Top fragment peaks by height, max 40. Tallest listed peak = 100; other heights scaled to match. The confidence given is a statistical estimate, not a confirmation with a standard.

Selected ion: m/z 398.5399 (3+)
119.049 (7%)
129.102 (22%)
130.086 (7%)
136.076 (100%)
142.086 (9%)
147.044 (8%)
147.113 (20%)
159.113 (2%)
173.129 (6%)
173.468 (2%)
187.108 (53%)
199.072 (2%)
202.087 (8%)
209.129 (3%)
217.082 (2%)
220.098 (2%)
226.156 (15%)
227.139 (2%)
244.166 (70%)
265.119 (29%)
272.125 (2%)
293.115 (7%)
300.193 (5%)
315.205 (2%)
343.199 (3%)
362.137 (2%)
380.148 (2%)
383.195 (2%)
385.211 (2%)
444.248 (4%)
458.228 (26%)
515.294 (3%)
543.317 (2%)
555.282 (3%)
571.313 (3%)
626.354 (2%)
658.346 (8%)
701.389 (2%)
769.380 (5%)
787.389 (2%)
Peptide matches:
1) YESLK[Carboxymethyl]GVDPK	70%
2) other	30%
Neutral mass: 1192.598 Da
Peak annotations:
136.076	immonium Y
244.166	y2+
265.119	a2+
458.228	K[Carboxymethyl]GVD internal
129.102	y1-H2O+
147.113	y1+
226.156	y2-H2O+
130.086	y1-NH3+
293.115	b2+
300.193	LK[Carboxymethyl] internal
444.248	SLK[Carboxymethyl]G internal
343.199	K[Carboxymethyl]GV internal
272.125	GVD internal
362.137	b3-H2O+
227.139	y2-NH3+
701.389	y6+
380.148	b3+
199.072	ES-H2O internal
217.082	ES internal

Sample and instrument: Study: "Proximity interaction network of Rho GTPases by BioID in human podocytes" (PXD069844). The sample derives from Homo sapiens. Proteins were subjected to digestion with trypsin. Instrument: Orbitrap Fusion.